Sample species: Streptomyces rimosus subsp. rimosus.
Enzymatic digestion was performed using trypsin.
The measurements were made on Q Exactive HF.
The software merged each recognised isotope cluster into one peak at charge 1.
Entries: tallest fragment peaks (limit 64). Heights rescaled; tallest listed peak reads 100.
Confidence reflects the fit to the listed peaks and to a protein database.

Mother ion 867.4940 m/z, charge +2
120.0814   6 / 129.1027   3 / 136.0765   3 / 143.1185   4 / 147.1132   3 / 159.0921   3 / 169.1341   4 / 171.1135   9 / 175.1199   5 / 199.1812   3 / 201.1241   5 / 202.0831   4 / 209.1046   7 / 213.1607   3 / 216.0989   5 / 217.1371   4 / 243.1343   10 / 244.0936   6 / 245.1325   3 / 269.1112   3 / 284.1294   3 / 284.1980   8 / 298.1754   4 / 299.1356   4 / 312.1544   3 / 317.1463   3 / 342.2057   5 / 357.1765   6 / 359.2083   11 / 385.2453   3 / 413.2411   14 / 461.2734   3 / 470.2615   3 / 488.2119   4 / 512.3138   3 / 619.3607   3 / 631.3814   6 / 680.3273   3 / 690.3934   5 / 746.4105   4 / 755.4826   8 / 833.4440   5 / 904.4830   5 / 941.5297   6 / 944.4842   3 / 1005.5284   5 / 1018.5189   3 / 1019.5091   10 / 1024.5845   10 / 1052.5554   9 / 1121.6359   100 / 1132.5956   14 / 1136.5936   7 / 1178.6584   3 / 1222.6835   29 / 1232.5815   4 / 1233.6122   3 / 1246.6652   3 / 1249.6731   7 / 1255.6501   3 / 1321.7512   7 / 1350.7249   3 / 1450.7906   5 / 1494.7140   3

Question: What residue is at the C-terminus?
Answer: Arginine (R).

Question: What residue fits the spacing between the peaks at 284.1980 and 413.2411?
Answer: Gap: 129.0431 | Match: glutamate (E) | Residue mass: 129.0426

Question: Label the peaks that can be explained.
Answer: 1121.64 y11, 1222.68 y12, 413.24 b4, 359.21 y3, 1024.58 y10, 243.13 internal-IE, 171.11 b2, 755.48 y7, 284.20 b3, 1321.75 y13, 1450.79 y14, 175.12 y1, 342.21 internal-VIE, 201.12 internal-VT, 143.12 a2, 298.18 internal-VTP, 385.25 a4, 512.31 b5, 213.16 internal-VI

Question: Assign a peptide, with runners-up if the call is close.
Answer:
* AVIEVTPPGDILAVPSR (prob. 0.99)

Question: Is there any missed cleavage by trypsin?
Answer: It has none.

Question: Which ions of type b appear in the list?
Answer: b2, b3, b4 and b5.

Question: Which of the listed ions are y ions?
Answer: y1, y3, y7, y10, y11, y12, y13 and y14.